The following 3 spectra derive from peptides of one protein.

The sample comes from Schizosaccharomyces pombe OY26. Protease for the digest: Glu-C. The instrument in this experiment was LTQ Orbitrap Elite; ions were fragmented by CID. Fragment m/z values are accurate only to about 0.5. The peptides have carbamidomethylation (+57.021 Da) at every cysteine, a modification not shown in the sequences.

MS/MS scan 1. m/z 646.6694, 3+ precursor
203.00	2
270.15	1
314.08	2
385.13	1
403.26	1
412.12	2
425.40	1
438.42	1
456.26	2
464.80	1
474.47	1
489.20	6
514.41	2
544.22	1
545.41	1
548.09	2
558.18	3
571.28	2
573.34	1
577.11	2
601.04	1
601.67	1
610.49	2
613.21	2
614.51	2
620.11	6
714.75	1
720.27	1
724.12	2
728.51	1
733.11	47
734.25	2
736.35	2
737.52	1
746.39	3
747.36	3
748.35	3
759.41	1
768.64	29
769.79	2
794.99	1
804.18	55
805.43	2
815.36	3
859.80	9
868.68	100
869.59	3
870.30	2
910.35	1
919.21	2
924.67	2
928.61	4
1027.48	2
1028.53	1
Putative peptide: TTEAAPNLLVLTRHGESE (confidence 99%)
Fragment ions:
514.41	y9^2
558.18	y5
733.11	y13^2
768.64	y14^2
804.18	y15^2
815.36	y7
859.80	y16-H2O^2 or y16-NH3^2
868.68	y16^2
1027.48	y9
1028.53	y9 M+1

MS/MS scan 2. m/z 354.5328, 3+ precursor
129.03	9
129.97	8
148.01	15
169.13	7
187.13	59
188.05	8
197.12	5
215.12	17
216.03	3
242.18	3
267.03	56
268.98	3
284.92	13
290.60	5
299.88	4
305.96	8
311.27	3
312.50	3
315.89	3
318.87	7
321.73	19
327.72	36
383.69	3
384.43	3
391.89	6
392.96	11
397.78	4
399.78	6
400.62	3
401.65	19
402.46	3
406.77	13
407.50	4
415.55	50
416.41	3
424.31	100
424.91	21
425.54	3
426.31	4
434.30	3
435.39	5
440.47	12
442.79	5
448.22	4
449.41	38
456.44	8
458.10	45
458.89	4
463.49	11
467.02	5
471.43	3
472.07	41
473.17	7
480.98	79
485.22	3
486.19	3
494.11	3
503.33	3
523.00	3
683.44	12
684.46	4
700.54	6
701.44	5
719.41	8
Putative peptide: TIKSEKLNE (confidence 99%)
Fragment ions:
148.01	y1
187.13	a2
197.12	b2-H2O
215.12	b2
424.31	y7^2
458.10	b8^2
480.98	y8^2
503.33	y4
719.41	y6

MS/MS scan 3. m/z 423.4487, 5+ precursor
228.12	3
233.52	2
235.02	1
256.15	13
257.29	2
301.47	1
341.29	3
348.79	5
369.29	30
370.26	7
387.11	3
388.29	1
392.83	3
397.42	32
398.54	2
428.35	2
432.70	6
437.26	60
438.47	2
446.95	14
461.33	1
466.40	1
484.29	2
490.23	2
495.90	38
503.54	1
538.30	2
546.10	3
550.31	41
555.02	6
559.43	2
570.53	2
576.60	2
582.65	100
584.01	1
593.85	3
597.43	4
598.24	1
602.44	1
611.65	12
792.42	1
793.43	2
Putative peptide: RVLPYYKSTIVPHILKGE (confidence 99%)
Fragment ions:
228.12	a2
256.15	b2
341.29	a3
348.79	y6^2
369.29	b3
370.26	b3 M+1
428.35	y4-H2O
446.95	y8^2
495.90	y13^3
550.31	y14^3
555.02	b9^2
559.43	y5
582.65	y15^3
597.43	y11^2
611.65	b10^2
793.43	y7

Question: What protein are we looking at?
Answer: Phosphoglycerate mutase (gpm1, P36623).

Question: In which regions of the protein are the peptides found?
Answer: TTEAAPNLLVLTRHGESE (2-19), TIKSEKLNE (85-93), RVLPYYKSTIVPHILKGE (139-156).

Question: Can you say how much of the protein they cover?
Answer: The coverage comes to 45 of 211 residues, or 21%.